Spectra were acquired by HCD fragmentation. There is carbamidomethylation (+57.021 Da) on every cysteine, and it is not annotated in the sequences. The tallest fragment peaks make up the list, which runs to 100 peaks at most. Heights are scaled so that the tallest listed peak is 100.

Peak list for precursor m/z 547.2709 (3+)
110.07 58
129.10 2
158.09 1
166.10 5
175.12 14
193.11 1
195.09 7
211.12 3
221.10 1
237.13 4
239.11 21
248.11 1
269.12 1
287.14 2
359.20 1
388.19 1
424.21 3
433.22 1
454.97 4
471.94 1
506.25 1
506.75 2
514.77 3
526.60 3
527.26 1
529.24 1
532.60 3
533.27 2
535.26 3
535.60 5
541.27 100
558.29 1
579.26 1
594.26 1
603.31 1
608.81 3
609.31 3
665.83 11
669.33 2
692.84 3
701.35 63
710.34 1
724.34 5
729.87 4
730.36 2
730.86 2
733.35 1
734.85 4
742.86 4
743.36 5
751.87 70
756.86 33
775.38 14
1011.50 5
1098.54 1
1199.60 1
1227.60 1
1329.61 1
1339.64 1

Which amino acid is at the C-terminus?
Arginine, written R.

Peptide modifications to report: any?
No.

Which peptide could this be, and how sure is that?
HTANTSPRPVSGMER - 99%

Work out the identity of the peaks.
ion	m/z
precursor-H2O+++	541.27
y14++	751.87
y13++	701.35
imm. H	110.07
b2+	239.11
y7+	775.38
y1+	175.12
y12++	665.83
y9-NH3+	1011.50
y14-NH3++	743.36
b14-H2O++	724.34
y14-H2O++	742.86
y9++	514.77
a2+	211.12
y13-NH3++	692.84
y11++ 13C	609.31
b8-H2O++	424.21
y11++	608.81
y2-NH3+	287.14
b14++	733.35
y5+	579.26
y1-NH3+	158.09
b8++	433.22
y9-NH3++	506.25
y10-NH3+	1098.54
y10++	558.29
b6-H2O+	594.26
b2-H2O+	221.10
y7++	388.19
b12++	603.31

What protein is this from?
Casein kinase I isoform delta (CSNK1D, P48730), residues 351 to 365.

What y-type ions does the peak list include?
y1, y5, y7, y9, y10, y11, y12, y13 and y14.